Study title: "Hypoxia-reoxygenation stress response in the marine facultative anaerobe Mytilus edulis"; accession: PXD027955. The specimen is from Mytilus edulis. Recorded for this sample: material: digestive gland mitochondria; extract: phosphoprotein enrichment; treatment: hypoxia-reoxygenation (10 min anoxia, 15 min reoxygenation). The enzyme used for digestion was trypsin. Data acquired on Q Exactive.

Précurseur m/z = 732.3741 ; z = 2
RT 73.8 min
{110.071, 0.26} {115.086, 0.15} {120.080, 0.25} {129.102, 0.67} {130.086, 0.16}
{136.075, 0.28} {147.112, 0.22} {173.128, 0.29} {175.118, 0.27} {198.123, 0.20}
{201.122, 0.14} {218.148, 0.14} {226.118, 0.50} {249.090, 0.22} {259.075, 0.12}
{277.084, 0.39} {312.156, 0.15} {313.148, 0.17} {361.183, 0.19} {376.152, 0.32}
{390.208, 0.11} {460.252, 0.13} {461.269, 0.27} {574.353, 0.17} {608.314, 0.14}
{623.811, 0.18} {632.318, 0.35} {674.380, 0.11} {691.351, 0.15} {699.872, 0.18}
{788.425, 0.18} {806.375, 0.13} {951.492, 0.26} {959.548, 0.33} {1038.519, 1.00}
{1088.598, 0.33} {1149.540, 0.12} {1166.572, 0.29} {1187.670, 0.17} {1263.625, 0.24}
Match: M(+15.99)EVEGSLQISNLK [98%]
Modifications: oxidation on M1
Theoretical neutral mass: 1462.7337 Da
Precursor mass error: -0.1 ppm
Backbone bonds with an ion: 6 of 12
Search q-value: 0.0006
From protein: NCAM (MEDL_9544, A0A8S3QLI7)
Location: 359-371
Measured neutral mass: 1462.734 Da
Peak labels: 129.102 [y1-H2O], 130.086 [y1-NH3], 147.112 [y1], 249.090 [a2], 259.075 [b2-H2O], 277.084 [b2], 312.156 [b3-CH4SO], 376.152 [b3], 461.269 [y4], 574.353 [y5], 959.548 [y9], 1088.598 [y10]
Probable co-eluting peptide: SLPQSYNTLVGER (2+, m/z 732.37): 175.118 [y1], 201.122 [b2], 361.183 [y3], 460.252 [y4], 674.380 [y6], 788.425 [y7], 951.492 [y8], 1038.519 [y9], 1166.572 [y10], 1263.625 [y11]